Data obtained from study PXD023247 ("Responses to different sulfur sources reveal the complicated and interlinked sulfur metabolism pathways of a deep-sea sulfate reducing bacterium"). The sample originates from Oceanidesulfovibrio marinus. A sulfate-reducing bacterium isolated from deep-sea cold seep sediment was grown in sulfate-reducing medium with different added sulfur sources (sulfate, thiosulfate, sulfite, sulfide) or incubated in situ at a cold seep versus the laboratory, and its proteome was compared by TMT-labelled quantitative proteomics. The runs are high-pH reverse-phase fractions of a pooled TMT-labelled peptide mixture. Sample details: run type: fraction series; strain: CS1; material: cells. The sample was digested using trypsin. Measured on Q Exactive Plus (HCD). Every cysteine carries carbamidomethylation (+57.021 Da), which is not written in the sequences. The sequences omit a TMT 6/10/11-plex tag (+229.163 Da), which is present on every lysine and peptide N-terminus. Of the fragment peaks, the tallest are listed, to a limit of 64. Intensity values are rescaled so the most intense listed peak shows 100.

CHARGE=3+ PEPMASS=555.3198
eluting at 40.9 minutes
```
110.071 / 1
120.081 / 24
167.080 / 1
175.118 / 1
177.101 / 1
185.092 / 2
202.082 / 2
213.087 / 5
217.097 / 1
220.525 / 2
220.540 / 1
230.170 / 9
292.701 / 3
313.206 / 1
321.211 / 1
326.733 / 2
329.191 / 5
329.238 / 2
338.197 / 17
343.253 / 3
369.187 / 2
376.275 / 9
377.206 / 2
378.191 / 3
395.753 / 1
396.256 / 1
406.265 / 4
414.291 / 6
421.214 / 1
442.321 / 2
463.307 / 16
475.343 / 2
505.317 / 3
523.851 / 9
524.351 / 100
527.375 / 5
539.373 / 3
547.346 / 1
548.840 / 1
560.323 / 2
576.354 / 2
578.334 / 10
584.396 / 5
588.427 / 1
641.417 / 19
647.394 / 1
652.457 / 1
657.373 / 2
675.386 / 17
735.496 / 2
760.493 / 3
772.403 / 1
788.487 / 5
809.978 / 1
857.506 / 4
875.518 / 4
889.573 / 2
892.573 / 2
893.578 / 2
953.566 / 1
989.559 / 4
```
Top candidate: LALGGFSNPDSK 0.99
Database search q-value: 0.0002
Peak assignments: y1 376.275 | y2 463.307 | y3 578.334 | y4 675.386 | y4++ 338.197 | b1 343.253 | b2 414.291 | b3 527.375 | b4 584.396 | b5 641.417 | b6 788.487 | b7 875.518 | b8 989.559 | y3-H2O 560.323 | y4-H2O 657.373 | y4-H2O++ 329.191 | y5-NH3 772.403 | b7-H2O 857.506 | a6 760.493 | internal PD-CO 185.092 | internal SN 202.082 | internal PD 213.087 | imm. F 120.081 | intact tag 230.170